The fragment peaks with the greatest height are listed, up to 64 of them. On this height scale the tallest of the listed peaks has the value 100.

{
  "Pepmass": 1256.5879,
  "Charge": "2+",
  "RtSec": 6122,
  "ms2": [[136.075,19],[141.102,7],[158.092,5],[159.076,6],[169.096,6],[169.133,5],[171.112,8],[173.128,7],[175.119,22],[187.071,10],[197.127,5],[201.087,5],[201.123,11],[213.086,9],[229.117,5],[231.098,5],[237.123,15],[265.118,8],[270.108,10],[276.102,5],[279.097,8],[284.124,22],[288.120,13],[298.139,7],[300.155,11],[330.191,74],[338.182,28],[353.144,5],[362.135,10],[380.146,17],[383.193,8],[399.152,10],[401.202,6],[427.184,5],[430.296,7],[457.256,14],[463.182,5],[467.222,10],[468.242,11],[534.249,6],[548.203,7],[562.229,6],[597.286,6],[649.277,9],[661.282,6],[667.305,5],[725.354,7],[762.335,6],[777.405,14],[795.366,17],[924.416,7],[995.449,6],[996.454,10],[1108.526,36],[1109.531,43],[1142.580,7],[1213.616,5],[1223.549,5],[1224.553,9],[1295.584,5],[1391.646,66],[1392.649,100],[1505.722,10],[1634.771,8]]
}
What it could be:
1. LGETYDTVEIPADLAEQAEEYR (confidence 0.99)
Modified residues: none | Precursor mass error: -1.6 ppm | Bonds covered: 13 of 21 | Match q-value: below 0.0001 | Protein match: Elongation factor G (fusA, P9WNM7) | Taxon: Mycobacterium tuberculosis
Peak annotations: 175.119 y1, 338.182 y2, 467.222 y3, 667.305 y5, 795.366 y6, 924.416 y7, 995.449 y8, 1108.526 y9, 1223.549 y10, 1391.646 y12, 171.112 b2, 300.155 b3, 401.202 b4, 158.092 y1-NH3, 383.193 b4-H2O, 661.282 b6-H2O, 762.335 b7-H2O, 270.108 internal GET-H2O, 284.124 internal PAD, 288.120 internal GET, 362.135 internal TYD-H2O, 380.146 internal TYD, 468.242 internal PADLA, 597.286 internal PADLAE, 136.075 imm Y, 1109.531 y9+i, 1392.649 y12+i

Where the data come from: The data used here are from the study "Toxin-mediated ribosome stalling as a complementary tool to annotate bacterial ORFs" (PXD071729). The material is from Mycobacterium tuberculosis H37Rv. Digestion protease: trypsin. Run on Orbitrap Eclipse.